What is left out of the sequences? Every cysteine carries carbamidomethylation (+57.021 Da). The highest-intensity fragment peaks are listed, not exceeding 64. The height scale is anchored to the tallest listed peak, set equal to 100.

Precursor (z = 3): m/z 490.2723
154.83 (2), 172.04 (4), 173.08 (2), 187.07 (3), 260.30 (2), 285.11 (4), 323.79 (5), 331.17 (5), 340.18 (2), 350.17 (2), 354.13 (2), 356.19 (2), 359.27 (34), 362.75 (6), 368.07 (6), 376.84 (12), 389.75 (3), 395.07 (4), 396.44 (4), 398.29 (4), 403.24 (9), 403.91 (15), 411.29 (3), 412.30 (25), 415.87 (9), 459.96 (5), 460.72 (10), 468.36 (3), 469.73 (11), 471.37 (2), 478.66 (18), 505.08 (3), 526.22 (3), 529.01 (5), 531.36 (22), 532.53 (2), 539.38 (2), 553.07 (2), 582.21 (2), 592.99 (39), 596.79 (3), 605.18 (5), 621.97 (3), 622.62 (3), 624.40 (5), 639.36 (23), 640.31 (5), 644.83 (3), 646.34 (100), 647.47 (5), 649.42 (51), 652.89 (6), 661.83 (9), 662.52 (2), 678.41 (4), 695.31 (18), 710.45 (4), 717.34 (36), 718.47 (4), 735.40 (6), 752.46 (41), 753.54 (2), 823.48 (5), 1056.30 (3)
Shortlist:
1. GNLKPEIADAEALK [99%]
Mods: none; Elemental formula: C64H109N17O22; Calculated mass: 1467.7933 Da; Share of listed intensity explained: 76%; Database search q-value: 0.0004; Protein: Aldehyde ferredoxin oxidoreductase family protein (FXB42_01365, A0A5D0WVH4); Protein positions: 203-216; Taxon: Acetobacterium wieringae; Residues the ladder does not order: G1-N2, P5-E6, A10-E11
Annotated peaks: [(260.30, "y2+"), (331.17, "y3+"), (531.36, "y5+"), (646.34, "y6+"), (323.79, "y6++"), (717.34, "y7+"), (359.27, "y7++"), (415.87, "y8++"), (529.01, "y10++"), (592.99, "y11++"), (649.42, "y12++"), (172.04, "b2+"), (285.11, "b3+"), (639.36, "b6+"), (752.46, "b7+"), (376.84, "b7++"), (823.48, "b8+"), (412.30, "b8++"), (469.73, "b9++"), (661.83, "b13++"), (735.40, "b7-NH3+"), (403.24, "b8-H2O++"), (460.72, "b9-H2O++"), (652.89, "b13-H2O++"), (532.53, "y5+ 13C"), (640.31, "b6+ 13C"), (647.47, "y6+ 13C"), (718.47, "y7+ 13C"), (753.54, "b7+ 13C")]

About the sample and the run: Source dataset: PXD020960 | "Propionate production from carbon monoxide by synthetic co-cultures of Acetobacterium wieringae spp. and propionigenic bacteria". Species listed for the study: Acetobacterium wieringae and Anaerotignum neopropionicum DSM 3847. Experimental condition: strain: Acetobacterium wieringae strain JM + Anaerotignum neopropionicum DSM 3847; material: cell pellet; treatment: carbon monoxide with 20 mM acetate; medium: basal medium with 1 mM formate, 0.1 g/L yeast extract, 20 mM acetate, CO/N2/CO2 (50:30:20) headspace; time: day 15; extract: SDS lysate, in-gel trypsin digest; fraction: gel slice 1. For digestion, trypsin was used. The spectra come from LTQ Orbitrap, and fragmentation was by CID. Fragments were measured at unit resolution, so match them within 0.5 m/z.